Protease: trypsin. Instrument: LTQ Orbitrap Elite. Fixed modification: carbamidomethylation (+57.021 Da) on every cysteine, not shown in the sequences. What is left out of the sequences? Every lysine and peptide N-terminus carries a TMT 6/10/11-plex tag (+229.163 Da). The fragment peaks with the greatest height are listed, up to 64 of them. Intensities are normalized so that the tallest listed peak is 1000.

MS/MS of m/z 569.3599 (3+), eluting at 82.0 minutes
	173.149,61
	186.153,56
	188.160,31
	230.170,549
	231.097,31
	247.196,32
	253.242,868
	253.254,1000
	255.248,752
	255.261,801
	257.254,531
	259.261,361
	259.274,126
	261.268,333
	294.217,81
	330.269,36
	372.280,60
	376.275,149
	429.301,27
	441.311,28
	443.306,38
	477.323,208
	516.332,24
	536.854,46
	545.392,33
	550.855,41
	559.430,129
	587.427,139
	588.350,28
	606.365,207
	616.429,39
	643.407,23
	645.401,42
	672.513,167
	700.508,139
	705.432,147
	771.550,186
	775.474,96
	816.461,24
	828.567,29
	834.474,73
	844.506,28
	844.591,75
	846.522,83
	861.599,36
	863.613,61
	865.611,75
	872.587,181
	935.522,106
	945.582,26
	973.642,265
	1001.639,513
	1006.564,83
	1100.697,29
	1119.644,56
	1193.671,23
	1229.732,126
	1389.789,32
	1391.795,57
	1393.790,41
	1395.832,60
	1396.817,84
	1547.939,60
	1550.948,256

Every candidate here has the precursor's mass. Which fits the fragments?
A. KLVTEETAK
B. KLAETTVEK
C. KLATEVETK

C. Matched b and y ions stand at 6 for A, 10 for B and 16 for C.

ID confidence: almost certain
Identified fragments:
ion	m/z
y1+ +K	376.275
y2+ +T	477.323
y3+ +E	606.365
y4+ +V	705.432
y5+ +E	834.474
y6+ +T	935.522
y7+ +A	1006.564
y8+ +L	1119.644
b1+ +K	587.427
b1++	294.217
b2+ +L	700.508
b3+ +A	771.550
b4+ +T	872.587
b5+ +E	1001.639
b6+ +V	1100.697
b6++	550.855
y3-H2O+	588.350
y5-H2O+	816.461
a1+	559.430
a2+	672.513
a5+	973.642
whole tag	230.170